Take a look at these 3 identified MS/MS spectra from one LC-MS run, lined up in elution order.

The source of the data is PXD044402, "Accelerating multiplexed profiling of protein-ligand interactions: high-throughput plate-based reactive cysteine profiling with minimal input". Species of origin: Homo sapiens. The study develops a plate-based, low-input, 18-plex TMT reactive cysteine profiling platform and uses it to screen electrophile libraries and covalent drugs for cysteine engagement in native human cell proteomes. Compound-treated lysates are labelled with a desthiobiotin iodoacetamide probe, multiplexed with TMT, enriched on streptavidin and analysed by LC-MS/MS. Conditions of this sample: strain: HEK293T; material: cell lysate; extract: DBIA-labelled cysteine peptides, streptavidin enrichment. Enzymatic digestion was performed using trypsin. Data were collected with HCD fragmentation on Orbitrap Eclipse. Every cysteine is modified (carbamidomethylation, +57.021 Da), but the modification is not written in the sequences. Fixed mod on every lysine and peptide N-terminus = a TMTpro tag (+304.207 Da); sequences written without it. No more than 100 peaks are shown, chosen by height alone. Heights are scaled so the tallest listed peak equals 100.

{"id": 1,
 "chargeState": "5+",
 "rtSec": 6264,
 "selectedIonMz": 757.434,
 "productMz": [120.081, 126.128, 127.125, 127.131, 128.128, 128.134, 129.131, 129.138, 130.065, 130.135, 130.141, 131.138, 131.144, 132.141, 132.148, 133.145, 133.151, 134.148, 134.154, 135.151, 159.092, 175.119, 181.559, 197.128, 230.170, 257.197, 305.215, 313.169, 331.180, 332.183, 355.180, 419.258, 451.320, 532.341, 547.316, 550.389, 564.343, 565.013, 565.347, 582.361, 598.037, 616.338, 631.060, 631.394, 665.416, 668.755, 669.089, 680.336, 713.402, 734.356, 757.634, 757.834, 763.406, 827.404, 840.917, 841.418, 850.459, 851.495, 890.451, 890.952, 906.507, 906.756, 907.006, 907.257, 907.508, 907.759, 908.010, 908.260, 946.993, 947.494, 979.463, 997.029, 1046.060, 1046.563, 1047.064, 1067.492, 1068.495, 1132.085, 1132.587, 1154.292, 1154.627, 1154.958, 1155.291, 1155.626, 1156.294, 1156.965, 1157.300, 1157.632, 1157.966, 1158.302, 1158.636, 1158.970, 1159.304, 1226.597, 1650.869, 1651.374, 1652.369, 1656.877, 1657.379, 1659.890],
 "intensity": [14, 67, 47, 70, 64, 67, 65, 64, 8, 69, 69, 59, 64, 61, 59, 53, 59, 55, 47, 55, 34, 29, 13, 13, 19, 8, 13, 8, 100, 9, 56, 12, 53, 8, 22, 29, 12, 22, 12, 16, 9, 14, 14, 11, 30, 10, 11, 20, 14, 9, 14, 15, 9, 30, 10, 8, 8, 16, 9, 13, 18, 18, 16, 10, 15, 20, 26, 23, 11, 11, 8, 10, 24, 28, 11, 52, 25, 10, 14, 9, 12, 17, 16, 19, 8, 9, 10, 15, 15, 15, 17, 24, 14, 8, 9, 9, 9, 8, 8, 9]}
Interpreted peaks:
- y1+, 175.119
- y10+, 1067.492
- y15++, 840.917
- y16++, 890.451
- y17++, 946.993
- y19++, 1046.060
- y21++, 1132.085
- b7+++, 565.013
- b8+++, 598.037
- b9+++, 631.060
- b10+++, 668.755
- imm(F), 120.081
- imm(W), 159.092
- intact tag, 305.215
- tag reporter, 126.128
- tag reporter, 127.125
- tag reporter, 127.131
- tag reporter, 128.128
- tag reporter, 128.134
- tag reporter, 129.131
- tag reporter, 129.138
- tag reporter, 130.135
- tag reporter, 130.141
- tag reporter, 131.138
- tag reporter, 131.144
- tag reporter, 132.141
- tag reporter, 132.148
- tag reporter, 133.145
- tag reporter, 133.151
- tag reporter, 134.148
- tag reporter, 134.154
- tag reporter, 135.151
- b7+++ isotope, 565.347
- b9+++ isotope, 631.394
- b10+++ isotope, 669.089
- y15++ isotope, 841.418
- y16++ isotope, 890.952
- y17++ isotope, 947.494
- y19++ isotope, 1046.563
- y19++ 2nd isotope, 1047.064
- y10+ isotope, 1068.495
- y21++ isotope, 1132.587
ID: GFFKKGDVVIVLTGWRPGSGFTNTMR [99%]
Calculated mass: 3782.1276 Da
Explained intensity: 60%

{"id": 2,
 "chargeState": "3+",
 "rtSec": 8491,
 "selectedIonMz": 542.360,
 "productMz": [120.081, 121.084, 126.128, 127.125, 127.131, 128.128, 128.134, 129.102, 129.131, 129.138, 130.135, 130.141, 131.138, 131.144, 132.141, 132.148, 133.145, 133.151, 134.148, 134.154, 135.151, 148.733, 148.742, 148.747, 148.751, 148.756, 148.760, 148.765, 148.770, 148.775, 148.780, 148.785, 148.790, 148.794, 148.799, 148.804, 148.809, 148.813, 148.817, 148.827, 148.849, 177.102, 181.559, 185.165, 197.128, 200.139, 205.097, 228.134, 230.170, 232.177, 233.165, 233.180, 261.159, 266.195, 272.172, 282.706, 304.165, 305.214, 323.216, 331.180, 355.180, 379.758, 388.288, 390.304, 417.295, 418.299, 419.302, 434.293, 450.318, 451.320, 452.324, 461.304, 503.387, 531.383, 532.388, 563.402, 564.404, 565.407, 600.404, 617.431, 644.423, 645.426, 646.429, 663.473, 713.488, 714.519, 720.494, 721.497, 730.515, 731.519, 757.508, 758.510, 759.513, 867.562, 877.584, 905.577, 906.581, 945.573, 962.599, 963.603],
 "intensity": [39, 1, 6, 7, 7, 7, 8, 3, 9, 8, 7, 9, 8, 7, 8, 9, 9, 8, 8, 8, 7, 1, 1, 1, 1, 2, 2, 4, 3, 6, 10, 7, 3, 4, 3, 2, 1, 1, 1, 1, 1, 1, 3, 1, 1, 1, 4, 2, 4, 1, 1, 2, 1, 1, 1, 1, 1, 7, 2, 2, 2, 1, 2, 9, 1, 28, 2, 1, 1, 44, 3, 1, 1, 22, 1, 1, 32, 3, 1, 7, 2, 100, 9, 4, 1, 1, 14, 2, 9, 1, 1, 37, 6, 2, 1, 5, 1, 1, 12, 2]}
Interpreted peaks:
- y1+, 451.320
- y2+, 564.404
- y2++, 282.706
- y3+, 663.473
- y4+, 720.494
- y5+, 867.562
- b1+, 418.299
- b2+, 531.383
- b3+, 645.426
- b4+, 758.510
- b5+, 905.577
- b6+, 962.599
- b6-NH3+, 945.573
- a1+, 390.304
- a2+, 503.387
- a3+, 617.431
- a4+, 730.515
- a5+, 877.584
- internal FG-CO, 177.102
- internal LN-CO, 200.139
- internal FG, 205.097
- internal LN, 228.134
- internal IF-CO, 233.165
- internal IF, 261.159
- internal FGV, 304.165
- imm(F), 120.081
- intact tag, 305.214
- tag reporter, 126.128
- tag reporter, 127.125
- tag reporter, 127.131
- tag reporter, 128.128
- tag reporter, 128.134
- tag reporter, 129.131
- tag reporter, 129.138
- tag reporter, 130.135
- tag reporter, 130.141
- tag reporter, 131.138
- tag reporter, 131.144
- tag reporter, 132.141
- tag reporter, 132.148
- tag reporter, 133.145
- tag reporter, 133.151
- tag reporter, 134.148
- tag reporter, 134.154
- tag reporter, 135.151
- imm(F) isotope, 121.084
- b1+ isotope, 419.302
- y1+ isotope, 452.324
- b2+ isotope, 532.388
- y2+ isotope, 565.407
- b3+ isotope, 646.429
- y4+ isotope, 721.497
- a4+ isotope, 731.519
- b4+ isotope, 759.513
- b5+ isotope, 906.581
- b6+ isotope, 963.603
ID: ILNIFGVIK [99%]
Calculated mass: 1624.0573 Da
Explained intensity: 86%

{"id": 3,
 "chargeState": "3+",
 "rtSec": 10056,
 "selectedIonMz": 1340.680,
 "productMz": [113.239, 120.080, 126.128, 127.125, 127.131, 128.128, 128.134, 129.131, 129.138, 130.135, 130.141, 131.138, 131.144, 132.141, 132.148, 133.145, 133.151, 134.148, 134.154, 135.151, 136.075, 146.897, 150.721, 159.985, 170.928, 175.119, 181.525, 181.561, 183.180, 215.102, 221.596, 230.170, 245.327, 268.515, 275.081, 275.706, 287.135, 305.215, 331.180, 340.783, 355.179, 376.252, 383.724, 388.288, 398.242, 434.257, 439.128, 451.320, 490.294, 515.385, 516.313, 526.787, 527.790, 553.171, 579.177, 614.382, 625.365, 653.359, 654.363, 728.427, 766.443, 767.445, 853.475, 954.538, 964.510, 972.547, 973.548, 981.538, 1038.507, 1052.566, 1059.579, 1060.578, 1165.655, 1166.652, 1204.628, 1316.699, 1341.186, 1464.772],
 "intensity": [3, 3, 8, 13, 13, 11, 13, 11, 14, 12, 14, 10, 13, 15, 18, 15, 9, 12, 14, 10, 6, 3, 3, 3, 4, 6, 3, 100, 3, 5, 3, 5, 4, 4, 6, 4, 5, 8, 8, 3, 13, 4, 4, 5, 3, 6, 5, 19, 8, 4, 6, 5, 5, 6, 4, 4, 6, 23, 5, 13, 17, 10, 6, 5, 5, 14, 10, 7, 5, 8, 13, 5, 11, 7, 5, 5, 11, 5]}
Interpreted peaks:
- y1+, 451.320
- y2+, 614.382
- y4+, 728.427
- y6+, 972.547
- y7+, 1059.579
- b1+, 376.252
- b2+, 490.294
- b3+, 653.359
- b4+, 766.443
- b5+, 853.475
- b6+, 981.538
- b7+, 1052.566
- b8+, 1165.655
- b6-NH3+, 964.510
- a3+, 625.365
- internal SQA, 287.135
- internal CYD, 439.128
- internal NCYD, 553.171
- imm(F), 120.080
- imm(Y), 136.075
- intact tag, 305.215
- tag reporter, 126.128
- tag reporter, 127.125
- tag reporter, 127.131
- tag reporter, 128.128
- tag reporter, 128.134
- tag reporter, 129.131
- tag reporter, 129.138
- tag reporter, 130.135
- tag reporter, 130.141
- tag reporter, 131.138
- tag reporter, 131.144
- tag reporter, 132.141
- tag reporter, 132.148
- tag reporter, 133.145
- tag reporter, 133.151
- tag reporter, 134.148
- tag reporter, 134.154
- tag reporter, 135.151
- b3+ isotope, 654.363
- b4+ isotope, 767.445
- y6+ isotope, 973.548
- y7+ isotope, 1060.578
- b8+ isotope, 1166.652
ID: ANYLSQALQAGTVWVNCYDVFGAQSPFGGYK [90%]
Calculated mass: 4019.0173 Da
Explained intensity: 63%